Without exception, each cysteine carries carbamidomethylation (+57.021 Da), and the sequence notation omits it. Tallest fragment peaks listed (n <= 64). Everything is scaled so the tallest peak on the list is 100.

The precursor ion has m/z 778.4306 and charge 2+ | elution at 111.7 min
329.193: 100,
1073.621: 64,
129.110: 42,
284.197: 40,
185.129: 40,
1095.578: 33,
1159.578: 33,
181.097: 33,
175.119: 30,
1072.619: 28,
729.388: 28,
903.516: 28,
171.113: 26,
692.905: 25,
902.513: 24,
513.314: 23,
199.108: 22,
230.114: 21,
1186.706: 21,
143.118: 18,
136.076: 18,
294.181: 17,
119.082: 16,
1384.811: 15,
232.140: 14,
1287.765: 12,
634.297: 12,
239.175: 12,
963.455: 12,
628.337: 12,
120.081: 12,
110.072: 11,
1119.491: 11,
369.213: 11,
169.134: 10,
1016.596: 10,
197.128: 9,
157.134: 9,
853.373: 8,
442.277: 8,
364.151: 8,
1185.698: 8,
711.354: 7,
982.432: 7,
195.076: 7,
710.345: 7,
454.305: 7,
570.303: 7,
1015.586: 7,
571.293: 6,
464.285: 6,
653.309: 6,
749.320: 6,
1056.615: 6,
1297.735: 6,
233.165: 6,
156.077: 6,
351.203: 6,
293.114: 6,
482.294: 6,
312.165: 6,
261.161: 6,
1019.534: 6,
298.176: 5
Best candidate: IAVLPVTLDTPM(ox)NR
Match probability: 80%
Runners-up: IAVLPVTLDTP(ox)MNR, 20%
These differ only in where the modification sits.
Protein match: Dihydropteridine reductase (QDPR, P09417); Protein positions: 178-191
Assignments for the first candidate: 157.134 is a2; 175.119 is y1; 185.129 is b2; 284.197 is b3; 570.303 is y5-64; 634.297 is y5; 749.320 is y6; 963.455 is y8; 1095.578 is y10-64; 1159.578 is y10

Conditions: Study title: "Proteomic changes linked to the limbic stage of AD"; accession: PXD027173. The analysed material came from Homo sapiens. Sample details: material: brain tissue, entorhinal cortex; clinical group: Alzheimer's disease (Braak stage III-IV); extract: NAS-d3 chemical acetylation, unenriched peptides (global proteome and acetylome). Digested with trypsin. Spectra from Q Exactive HF, fragmentation method HCD.